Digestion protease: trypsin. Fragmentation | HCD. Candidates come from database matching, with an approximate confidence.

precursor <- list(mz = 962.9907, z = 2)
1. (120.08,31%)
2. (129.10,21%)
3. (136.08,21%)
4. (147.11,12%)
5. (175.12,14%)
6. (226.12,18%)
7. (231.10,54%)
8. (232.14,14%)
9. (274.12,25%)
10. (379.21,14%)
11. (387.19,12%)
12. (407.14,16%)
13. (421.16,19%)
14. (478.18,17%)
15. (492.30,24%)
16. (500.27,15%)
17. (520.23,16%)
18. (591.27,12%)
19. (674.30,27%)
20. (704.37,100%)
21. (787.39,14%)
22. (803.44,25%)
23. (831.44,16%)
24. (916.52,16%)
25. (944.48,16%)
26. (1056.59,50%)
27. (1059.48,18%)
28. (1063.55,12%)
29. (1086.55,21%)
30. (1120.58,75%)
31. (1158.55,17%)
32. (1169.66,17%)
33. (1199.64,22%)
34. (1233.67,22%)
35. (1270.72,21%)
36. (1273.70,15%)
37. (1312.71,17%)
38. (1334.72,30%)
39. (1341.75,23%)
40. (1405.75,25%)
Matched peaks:
y1 +R: 175.12
y2 +G: 232.14
y3 +F: 379.21
y4 +L: 492.30
y6 +PD: 704.37
y7 +V: 803.44
y8 +I: 916.52
y9 +M[+15.9949]: 1063.55
y10 +G: 1120.58
y11 +I: 1233.67
y12 +T: 1334.72
y13 +A: 1405.75
b2 +IC[+57.0215]: 274.12
b3 +M[+15.9949]: 421.16
b4 +V: 520.23
b5 +A: 591.27
y10-CH4SO: 1056.59
y12-CH4SO: 1270.72
y13-CH4SO: 1341.75
b6-H2O: 674.30
b7-H2O: 787.39
int. C[+57.0215]M[+15.9949]V: 407.14
int. C[+57.0215]M[+15.9949]VA: 478.18
Imm-F: 120.08
Peptide call: IC[+57.0215]M[+15.9949]VATIGM[+15.9949]IVPDLFGR
ID confidence: 99%
Mass error: +2.5 ppm; Bonds covered: 14 of 16